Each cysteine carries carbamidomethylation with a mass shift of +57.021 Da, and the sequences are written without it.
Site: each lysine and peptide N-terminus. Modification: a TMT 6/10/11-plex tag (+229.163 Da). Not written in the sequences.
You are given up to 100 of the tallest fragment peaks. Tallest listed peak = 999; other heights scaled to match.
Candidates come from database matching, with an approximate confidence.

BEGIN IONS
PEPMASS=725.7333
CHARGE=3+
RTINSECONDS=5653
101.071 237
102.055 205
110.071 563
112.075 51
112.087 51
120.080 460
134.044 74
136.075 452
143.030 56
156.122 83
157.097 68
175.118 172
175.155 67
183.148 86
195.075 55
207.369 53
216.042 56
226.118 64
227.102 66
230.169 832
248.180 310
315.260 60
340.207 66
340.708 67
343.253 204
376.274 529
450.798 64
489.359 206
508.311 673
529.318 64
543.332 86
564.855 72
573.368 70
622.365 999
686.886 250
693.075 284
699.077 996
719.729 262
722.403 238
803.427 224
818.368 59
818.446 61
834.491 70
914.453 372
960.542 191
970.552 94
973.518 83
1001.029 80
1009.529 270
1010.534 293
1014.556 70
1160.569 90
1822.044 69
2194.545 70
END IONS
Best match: LAEKDLDEAY(+79.97)LK - confident, 99%
Elemental formula: C87[13C]12H163N17[15N]3O31P; Monoisotopic mass: 2174.1844 Da; Mass error: -2.9 ppm; Matched intensity: 54%; Organism: Mus musculus
Ions assigned: imm(E) at 102.055 | imm(Y) at 136.075 | imm(Y(ph)) at 216.042 | tag ion at 230.169 | a1 at 315.260 | b1 at 343.253 | y1 at 376.274 | b4^2 at 450.798 | y2 at 489.359 | b5^2 at 508.311 | b3 at 543.332 | b6^2 at 564.855 | b7^2 at 622.365 | b8^2 at 686.886 | p-H3PO4^3 at 693.075 | p-H2O^3 at 719.729 | b9^2 at 722.403 | y4 at 803.427 | y5-H2O at 914.453 | y7 at 1160.569

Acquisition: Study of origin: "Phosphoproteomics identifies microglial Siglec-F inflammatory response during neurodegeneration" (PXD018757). This sample is of Mus musculus origin. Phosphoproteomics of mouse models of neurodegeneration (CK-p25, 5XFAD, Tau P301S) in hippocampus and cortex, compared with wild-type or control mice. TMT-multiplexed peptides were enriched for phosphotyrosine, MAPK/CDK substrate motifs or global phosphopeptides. Sample details: method: TMT labelled, phosphopeptide enrichment, LC-MS/MS; extract: phosphotyrosine enrichment. For digestion, trypsin was used. Frag. method: HCD.